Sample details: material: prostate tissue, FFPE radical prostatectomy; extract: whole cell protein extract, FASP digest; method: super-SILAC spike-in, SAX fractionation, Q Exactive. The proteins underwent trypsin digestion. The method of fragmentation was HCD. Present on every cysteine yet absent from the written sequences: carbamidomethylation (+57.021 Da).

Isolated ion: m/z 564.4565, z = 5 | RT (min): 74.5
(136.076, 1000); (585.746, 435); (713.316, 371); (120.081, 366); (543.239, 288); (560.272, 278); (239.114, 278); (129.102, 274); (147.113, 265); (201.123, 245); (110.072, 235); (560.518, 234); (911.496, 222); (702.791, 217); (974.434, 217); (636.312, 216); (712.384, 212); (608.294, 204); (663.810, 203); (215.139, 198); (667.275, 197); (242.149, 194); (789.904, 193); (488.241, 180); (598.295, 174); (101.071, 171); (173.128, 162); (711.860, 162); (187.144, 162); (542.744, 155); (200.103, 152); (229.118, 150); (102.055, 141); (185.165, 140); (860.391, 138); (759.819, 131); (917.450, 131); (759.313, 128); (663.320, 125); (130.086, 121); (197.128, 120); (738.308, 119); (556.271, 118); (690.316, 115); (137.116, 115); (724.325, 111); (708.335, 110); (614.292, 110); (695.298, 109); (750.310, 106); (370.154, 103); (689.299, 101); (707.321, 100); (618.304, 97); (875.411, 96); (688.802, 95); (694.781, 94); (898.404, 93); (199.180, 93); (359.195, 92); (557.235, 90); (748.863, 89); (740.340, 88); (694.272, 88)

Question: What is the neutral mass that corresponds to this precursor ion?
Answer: First m/z − 1.00728, then × 5: 2817.246 Da.

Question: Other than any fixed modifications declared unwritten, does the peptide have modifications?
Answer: Yes, it has deamidation on N19.

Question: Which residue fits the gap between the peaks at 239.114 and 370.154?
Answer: A gap of 131.040 fits methionine (M), residue mass 131.040.

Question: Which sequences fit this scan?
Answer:
* THMADENKNEYAAQLQNFN(deam)GEQHK - 98%

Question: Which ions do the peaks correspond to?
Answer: 136.076 [immonium Y], 585.746 [b10++], 713.316 [y6], 120.081 [immonium F], 543.239 [y9-NH3++], 239.114 [b2], 129.102 [y1-H2O], 147.113 [y1], 110.072 [immonium H], 702.791 [b12++], 974.434 [y8], 608.294 [y10++], 663.810 [y11-NH3++], 667.275 [b11++], 242.149 [int QL], 598.295 [y5], 101.071 [immonium Q], 542.744 [y9-H2O++], 200.103 [y5+++], 102.055 [immonium E], 860.391 [y7], 663.320 [y11-H2O++], 130.086 [y1-NH3], 738.308 [b13++], 370.154 [b3]